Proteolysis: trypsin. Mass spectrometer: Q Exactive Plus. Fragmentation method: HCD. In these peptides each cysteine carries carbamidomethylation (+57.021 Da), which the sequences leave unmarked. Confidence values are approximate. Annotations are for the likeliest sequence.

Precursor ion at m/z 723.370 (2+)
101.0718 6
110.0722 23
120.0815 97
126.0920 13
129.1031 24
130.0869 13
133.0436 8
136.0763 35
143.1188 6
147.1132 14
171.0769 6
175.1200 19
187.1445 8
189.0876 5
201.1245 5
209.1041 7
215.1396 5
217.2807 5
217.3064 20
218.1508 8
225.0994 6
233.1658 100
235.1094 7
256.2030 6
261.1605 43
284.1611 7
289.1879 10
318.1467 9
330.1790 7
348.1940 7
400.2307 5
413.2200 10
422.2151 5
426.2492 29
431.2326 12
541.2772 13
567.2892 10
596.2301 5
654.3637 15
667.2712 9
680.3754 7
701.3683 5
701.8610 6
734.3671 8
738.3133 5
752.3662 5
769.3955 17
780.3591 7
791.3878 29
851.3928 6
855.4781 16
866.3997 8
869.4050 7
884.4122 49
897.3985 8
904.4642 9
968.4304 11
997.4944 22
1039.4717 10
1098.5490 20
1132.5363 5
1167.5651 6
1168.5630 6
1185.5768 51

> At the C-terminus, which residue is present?
Lysine (K)

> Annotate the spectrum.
{"147.1132": "y1", "218.1508": "y2", "289.1879": "y3", "426.2492": "y4", "541.2772": "y5", "654.3637": "y6", "769.3955": "y7", "884.4122": "y8", "997.4944": "y9", "1098.5490": "y10", "1185.5768": "y11", "261.1605": "b2", "348.1940": "b3", "129.1031": "y1-H2O", "130.0869": "y1-NH3", "201.1245": "y2-NH3", "752.3662": "y7-NH3", "866.3997": "y8-H2O", "1167.5651": "y11-H2O", "1168.5630": "y11-NH3", "330.1790": "b3-H2O", "431.2326": "b4-H2O", "233.1658": "a2", "171.0769": "int(ST-H2O)", "187.1445": "int(TI-CO)", "189.0876": "int(ST)", "209.1041": "int(HA)", "215.1396": "int(TI)", "235.1094": "int(FS)", "110.0722": "Imm-H", "120.0815": "Imm-F"}

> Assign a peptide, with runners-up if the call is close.
LFSTIDDLDHAAK
Match confidence: 99%

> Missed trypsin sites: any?
Missed cleavages: none.